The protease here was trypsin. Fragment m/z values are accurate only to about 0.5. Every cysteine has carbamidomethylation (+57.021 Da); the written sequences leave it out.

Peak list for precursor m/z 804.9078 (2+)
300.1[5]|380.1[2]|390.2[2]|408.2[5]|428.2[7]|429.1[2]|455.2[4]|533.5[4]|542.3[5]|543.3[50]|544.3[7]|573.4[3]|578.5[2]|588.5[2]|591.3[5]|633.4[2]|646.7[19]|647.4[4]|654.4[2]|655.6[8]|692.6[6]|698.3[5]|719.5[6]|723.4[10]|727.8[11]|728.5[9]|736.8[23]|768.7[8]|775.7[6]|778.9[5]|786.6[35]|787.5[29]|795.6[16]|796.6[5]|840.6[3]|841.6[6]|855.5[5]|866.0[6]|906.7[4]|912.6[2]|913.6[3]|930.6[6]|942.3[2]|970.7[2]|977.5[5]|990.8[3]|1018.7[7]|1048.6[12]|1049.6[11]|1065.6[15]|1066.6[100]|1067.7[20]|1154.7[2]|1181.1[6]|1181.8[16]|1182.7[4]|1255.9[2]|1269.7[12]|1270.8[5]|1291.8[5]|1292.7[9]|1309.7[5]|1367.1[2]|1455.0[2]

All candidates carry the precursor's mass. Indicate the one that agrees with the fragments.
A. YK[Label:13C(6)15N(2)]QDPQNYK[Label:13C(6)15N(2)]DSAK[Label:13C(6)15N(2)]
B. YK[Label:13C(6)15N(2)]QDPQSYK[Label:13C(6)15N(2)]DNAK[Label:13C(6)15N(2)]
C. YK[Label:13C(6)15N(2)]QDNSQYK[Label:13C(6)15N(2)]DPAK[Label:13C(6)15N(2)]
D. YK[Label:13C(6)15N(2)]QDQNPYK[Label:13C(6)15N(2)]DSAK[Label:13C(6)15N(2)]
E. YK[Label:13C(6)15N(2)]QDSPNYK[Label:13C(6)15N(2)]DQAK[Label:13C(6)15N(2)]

Answer: B

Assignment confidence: 99%
Identified fragments: 455.2: y4, 841.6: y7, 1066.6: y9, 1181.8: y10, 1309.7: y11, 655.6: y11^2, 723.4: y12^2, 300.1: b2, 543.3: b4, 768.7: b6, 855.5: b7, 1018.7: b8, 1154.7: b9, 1269.7: b10, 1455.0: b12, 573.4: y5-H2O, 1048.6: y9-H2O, 1291.8: y11-H2O, 1292.7: y11-NH3, 646.7: y11-H2O^2, 544.3: b4 M+1, 1067.7: y9 M+1, 1182.7: y10 M+1, 1270.8: b10 M+1